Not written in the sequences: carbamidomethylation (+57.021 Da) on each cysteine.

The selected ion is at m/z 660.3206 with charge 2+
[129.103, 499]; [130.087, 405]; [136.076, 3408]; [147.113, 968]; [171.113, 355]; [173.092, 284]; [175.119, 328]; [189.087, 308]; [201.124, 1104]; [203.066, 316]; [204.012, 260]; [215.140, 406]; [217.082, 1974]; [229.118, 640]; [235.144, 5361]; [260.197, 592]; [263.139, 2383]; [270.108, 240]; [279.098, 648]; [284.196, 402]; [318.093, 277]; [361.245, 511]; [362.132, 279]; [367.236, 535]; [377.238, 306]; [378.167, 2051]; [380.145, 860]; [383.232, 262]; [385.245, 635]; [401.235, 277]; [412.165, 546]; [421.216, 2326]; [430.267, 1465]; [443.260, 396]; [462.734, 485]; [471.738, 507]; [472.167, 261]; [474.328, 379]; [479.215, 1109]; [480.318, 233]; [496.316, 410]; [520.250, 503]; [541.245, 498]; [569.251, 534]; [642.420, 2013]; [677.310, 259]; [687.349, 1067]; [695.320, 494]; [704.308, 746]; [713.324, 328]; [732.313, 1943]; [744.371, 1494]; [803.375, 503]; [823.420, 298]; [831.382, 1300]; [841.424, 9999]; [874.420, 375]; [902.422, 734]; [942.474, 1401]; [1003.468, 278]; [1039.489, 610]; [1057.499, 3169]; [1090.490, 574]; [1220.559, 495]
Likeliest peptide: VYDTPGPCPSVK
Conf.: 0.99
PTMs: only the fixed ones
Chemical formula: C58H90N14O19S
Theoretical neutral mass: 1318.6227 Da
Mass error: +3.0 ppm
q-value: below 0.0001
Protein's organism: Homo sapiens
Order not shown by the fragments: P7-C8, P9-V11
Fragment annotation:
[129.103, 499] "y1-H2O"; [130.087, 405] "y1-NH3"; [136.076, 3408] "Y immonium"; [147.113, 968] "y1"; [171.113, 355] "unknown"; [173.092, 284] "unknown"; [175.119, 328] "unknown"; [189.087, 308] "internal DT-CO"; [201.124, 1104] "unknown"; [203.066, 316] "unknown"; [204.012, 260] "unknown"; [215.140, 406] "unknown"; [217.082, 1974] "internal DT"; [229.118, 640] "unknown"; [235.144, 5361] "a2"; [260.197, 592] "unknown"; [263.139, 2383] "b2"; [270.108, 240] "unknown"; [279.098, 648] "internal YD"; [284.196, 402] "unknown"; [318.093, 277] "unknown"; [361.245, 511] "unknown"; [362.132, 279] "internal YDT-H2O"; [367.236, 535] "unknown"; [377.238, 306] "unknown"; [378.167, 2051] "b3"; [380.145, 860] "internal YDT"; [383.232, 262] "unknown"; [385.245, 635] "unknown"; [401.235, 277] "unknown"; [412.165, 546] "internal PGPC"; [421.216, 2326] "y8++"; [430.267, 1465] "y4"; [443.260, 396] "unknown"; [462.734, 485] "y9-H2O++"; [471.738, 507] "y9++"; [472.167, 261] "unknown"; [474.328, 379] "unknown"; [479.215, 1109] "b4"; [480.318, 233] "unknown"; [496.316, 410] "unknown"; [520.250, 503] "y10-H2O++"; [541.245, 498] "internal PCPSV"; [569.251, 534] "unknown"; [642.420, 2013] "unknown"; [677.310, 259] "unknown"; [687.349, 1067] "y6"; [695.320, 494] "unknown"; [704.308, 746] "unknown"; [713.324, 328] "unknown"; [732.313, 1943] "unknown"; [744.371, 1494] "y7"; [803.375, 503] "unknown"; [823.420, 298] "y8-H2O"; [831.382, 1300] "unknown"; [841.424, 9999] "y8"; [874.420, 375] "unknown"; [902.422, 734] "unknown"; [942.474, 1401] "y9"; [1003.468, 278] "unknown"; [1039.489, 610] "y10-H2O"; [1057.499, 3169] "y10"; [1090.490, 574] "unknown"; [1220.559, 495] "y11"
Further peaks fit a co-eluting peptide: SDDTAVYYCAR, charge 2, m/z 660.78; its peaks: 175.119 is y1 | 203.066 is b2 | 318.093 is b3 | 569.251 is y4 | 732.313 is y5 | 831.382 is y6 | 902.422 is y7 | 1003.468 is y8

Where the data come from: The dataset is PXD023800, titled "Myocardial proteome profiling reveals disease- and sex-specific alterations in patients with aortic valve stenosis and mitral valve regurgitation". Organism(s): Homo sapiens. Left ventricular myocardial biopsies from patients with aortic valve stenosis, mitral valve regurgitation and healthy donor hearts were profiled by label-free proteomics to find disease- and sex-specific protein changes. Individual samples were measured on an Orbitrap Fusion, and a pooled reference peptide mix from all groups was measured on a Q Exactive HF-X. Sample conditions: run type: pooled QC; method: Q Exactive HF-X, label-free data-dependent acquisition, unfractionated. Digestion enzyme: trypsin. Fragmented using HCD.